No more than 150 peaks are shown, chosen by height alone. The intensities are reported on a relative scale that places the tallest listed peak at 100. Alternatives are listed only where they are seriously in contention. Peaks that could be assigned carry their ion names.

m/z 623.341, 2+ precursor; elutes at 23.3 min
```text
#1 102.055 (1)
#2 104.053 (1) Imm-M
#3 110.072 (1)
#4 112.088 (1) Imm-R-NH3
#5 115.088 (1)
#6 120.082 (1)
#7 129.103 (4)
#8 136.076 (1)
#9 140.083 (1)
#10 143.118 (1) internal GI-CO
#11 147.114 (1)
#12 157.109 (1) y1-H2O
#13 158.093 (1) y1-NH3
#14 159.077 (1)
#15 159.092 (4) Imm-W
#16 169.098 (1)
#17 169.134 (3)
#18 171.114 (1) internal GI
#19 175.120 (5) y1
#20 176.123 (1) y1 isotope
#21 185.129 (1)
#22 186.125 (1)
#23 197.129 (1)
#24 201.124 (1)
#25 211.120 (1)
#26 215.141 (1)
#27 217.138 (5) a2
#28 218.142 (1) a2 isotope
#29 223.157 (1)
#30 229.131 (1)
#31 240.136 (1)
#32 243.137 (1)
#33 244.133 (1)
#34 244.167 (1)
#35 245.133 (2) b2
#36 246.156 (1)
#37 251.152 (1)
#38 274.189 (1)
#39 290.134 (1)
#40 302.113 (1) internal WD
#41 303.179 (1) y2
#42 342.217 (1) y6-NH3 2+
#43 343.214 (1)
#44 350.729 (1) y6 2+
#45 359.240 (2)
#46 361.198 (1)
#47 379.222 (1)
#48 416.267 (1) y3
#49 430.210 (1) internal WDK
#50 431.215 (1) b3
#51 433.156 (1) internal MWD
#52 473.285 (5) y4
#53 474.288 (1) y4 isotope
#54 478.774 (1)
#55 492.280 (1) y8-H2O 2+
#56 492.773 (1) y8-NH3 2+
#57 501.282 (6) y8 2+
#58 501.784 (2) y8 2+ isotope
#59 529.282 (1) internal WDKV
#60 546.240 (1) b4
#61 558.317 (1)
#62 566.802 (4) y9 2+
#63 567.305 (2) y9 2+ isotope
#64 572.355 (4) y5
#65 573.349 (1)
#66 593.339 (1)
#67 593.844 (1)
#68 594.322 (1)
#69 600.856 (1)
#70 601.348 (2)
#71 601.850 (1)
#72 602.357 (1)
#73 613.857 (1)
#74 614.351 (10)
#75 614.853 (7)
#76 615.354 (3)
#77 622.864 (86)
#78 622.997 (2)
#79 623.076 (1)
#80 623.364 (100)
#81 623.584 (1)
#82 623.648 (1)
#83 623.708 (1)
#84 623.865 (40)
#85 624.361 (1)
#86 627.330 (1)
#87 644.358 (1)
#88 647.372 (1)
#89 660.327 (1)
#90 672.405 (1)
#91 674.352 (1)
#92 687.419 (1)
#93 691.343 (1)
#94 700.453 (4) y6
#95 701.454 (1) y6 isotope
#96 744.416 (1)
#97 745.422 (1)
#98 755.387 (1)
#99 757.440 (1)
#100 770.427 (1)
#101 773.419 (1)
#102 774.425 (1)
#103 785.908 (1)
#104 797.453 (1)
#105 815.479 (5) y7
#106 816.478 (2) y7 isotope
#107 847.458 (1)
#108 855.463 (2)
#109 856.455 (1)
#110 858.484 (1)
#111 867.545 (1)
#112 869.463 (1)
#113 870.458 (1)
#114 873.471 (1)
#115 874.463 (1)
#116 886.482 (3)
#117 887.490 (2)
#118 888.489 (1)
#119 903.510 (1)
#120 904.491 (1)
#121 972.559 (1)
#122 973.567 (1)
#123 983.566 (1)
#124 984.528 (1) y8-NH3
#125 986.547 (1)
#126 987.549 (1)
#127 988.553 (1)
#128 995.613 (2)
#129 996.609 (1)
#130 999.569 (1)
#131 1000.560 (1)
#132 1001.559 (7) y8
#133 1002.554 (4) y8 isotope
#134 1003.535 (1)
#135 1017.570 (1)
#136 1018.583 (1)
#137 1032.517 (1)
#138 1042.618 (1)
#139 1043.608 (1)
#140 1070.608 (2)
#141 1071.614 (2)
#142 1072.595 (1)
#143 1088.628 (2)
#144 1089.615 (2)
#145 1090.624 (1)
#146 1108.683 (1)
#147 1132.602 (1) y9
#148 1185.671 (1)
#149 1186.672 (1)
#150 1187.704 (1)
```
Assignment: LMWDKVGIQR
Confidence: fairly high
Close rivals: none in contention
Formula: C56H92N16O14S
Matched intensity: 18%
Observed mass: 1244.667 Da
Probable co-eluting peptide: RALMTALEIAR (2+), giving 246.156: y2; 359.240: y3; 644.358: b6; 672.405: y6; 757.440: b7; 886.482: b8; 999.569: b9; 1070.608: b10

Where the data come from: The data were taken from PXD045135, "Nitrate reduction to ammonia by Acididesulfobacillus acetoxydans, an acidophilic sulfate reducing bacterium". In terms of species, the sample is from Acididesulfobacillus acetoxydans. enzyme=trypsin. Instrument: Orbitrap Exploris 480, HCD.